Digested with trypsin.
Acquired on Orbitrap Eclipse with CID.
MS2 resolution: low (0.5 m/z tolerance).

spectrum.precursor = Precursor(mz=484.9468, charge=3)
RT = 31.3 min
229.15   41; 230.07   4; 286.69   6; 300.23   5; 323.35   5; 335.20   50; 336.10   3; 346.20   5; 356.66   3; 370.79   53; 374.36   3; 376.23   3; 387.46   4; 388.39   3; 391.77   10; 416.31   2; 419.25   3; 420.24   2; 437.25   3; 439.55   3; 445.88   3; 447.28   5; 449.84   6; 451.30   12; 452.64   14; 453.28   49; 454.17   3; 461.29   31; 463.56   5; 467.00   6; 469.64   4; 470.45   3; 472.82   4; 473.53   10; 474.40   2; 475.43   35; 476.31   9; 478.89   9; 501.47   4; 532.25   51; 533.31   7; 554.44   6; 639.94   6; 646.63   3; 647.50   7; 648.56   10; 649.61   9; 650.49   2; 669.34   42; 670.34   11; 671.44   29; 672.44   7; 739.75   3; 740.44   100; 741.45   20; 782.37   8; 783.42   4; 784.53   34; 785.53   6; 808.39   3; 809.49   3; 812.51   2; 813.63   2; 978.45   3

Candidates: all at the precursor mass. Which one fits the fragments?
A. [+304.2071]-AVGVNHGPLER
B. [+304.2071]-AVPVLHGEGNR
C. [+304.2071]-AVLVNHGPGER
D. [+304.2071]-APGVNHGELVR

B, that is, [+304.2071]-AVPVLHGEGNR. Matched b and y ions stand at 7 for A, 14 for B, 6 for C and 7 for D.

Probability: 0.99
Marked peaks:
y(6)^2+	335.20
y(3)	346.20
b(1)	376.23
y(7)^2+	391.77
a(2)	447.28
b(6)^2+	461.29
b(2) or y(4)	475.43
prec-H2O^3+	478.89
y(5)	532.25
y(5) isotope	533.31
b(10)^2+	639.94
y(6)	669.34
y(6) isotope	670.34
b(4)	671.44
b(4) isotope	672.44
y(7)	782.37
y(7) isotope	783.42
b(5)	784.53
b(5) isotope	785.53
y(9)	978.45